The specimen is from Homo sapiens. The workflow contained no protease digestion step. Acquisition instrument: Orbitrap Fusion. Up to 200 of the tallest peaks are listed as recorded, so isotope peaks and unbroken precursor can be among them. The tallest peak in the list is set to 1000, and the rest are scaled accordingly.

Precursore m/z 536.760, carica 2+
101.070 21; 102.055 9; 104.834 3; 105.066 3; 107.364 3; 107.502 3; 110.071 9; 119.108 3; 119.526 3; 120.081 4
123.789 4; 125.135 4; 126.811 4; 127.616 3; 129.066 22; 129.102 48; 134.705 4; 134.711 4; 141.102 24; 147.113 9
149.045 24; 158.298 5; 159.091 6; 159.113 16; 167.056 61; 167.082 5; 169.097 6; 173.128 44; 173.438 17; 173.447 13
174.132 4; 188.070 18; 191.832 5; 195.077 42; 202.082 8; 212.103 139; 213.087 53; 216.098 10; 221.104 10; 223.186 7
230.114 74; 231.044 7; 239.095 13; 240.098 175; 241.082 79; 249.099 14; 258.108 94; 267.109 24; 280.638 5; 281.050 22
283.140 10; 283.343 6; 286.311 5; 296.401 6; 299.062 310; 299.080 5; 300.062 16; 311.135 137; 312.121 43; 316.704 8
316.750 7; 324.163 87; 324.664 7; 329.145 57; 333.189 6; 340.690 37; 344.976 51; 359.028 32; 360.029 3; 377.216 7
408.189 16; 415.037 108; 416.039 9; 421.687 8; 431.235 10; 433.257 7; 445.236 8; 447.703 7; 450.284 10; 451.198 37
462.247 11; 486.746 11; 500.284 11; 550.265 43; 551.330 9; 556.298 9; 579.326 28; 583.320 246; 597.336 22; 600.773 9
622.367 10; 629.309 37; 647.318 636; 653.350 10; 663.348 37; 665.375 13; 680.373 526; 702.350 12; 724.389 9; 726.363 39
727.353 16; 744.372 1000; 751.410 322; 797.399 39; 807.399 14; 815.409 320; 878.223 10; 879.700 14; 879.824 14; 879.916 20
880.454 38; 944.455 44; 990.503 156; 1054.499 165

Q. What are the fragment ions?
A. y3 = 451.198 | y4 = 550.265 | y5 = 647.318 | y5 2+ = 324.163 | y6 = 744.372 | y7 = 815.409 | y8 = 944.455 | b2 = 258.108 | b3 = 329.145 | y5-CH4SO = 583.320 | y5-H2O = 629.309 | y6-CH4SO = 680.373 | y6-H2O = 726.363 | y7-CH4SO = 751.410 | y7-H2O = 797.399 | y8-CH4SO = 880.454 | b2-H2O = 240.098 | b2-NH3 = 241.082 | b3-H2O = 311.135 | b3-NH3 = 312.121 | b4-H2O = 408.189 | a1 = 101.070 | a2 = 230.114 | internal AP-CO = 141.102 | internal AP = 169.097 | internal PPVR = 450.284 | internal PPVRE = 579.326 | imm E = 102.055 | y5 2+ M+1 = 324.664

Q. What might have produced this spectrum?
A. QEAPPVREM[Oxidation] (0.99)

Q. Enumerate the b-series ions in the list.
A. b2 and b3.

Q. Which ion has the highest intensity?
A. The annotation at m/z 744.372 is y6, which stands for the last 6 residues (PPVREM), charge 1+.

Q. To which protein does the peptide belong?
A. Leucine-rich repeat-containing protein 27 (LRRC27, Q9C0I9), residues 184 to 192.

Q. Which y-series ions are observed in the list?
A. y3, y4, y5, y6, y7 and y8.